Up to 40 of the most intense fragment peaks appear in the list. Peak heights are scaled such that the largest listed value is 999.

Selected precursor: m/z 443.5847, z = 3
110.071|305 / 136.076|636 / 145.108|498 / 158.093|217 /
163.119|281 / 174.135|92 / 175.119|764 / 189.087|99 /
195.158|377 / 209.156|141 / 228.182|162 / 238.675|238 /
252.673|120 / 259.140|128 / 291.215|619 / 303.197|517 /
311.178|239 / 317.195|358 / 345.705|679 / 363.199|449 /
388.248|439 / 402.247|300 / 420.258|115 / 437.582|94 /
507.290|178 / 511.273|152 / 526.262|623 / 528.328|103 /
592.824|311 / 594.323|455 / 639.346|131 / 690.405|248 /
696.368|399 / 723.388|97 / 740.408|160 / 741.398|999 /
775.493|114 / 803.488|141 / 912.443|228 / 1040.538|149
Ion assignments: 175.119 y1 +R | 363.199 y3 +ST | 526.262 y4 +Y | 639.346 y5 +L | 696.368 y6 +G | 912.443 y8 +SE | 209.156 b1^2 +(itraq4)-K(itraq4) | 252.673 b2^2 +S | 317.195 b3^2 +E | 690.405 b4 +G | 345.705 b4^2 | 803.488 b5 +L | 402.247 b5^2 | 158.093 y1-NH3 | 259.140 y2-NH3 | 775.493 a5 | 437.582 parent-H2O^3 | 189.087 internal ST | 136.076 imm(Y) | 145.108 intact tag
Proposed sequence: (itraq4)-K(itraq4)SEGLYSTR
Match probability: 0.99
Elemental formula: C52[13C]6H97N15[15N]2O18
Calculated monoisotopic mass: 1327.7339 Da
Share of listed intensity explained: 52%
Bond coverage: 7 of 8
Source protein: Cytosolic phospholipase A2 (Pla2g4a, P47713)
Location: 177-185
Protein's organism: Mus musculus
Neutral mass: 1327.732 Da

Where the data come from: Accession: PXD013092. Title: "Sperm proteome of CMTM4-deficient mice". This one is from Mus musculus. Protease used: trypsin. Spectra from Q Exactive.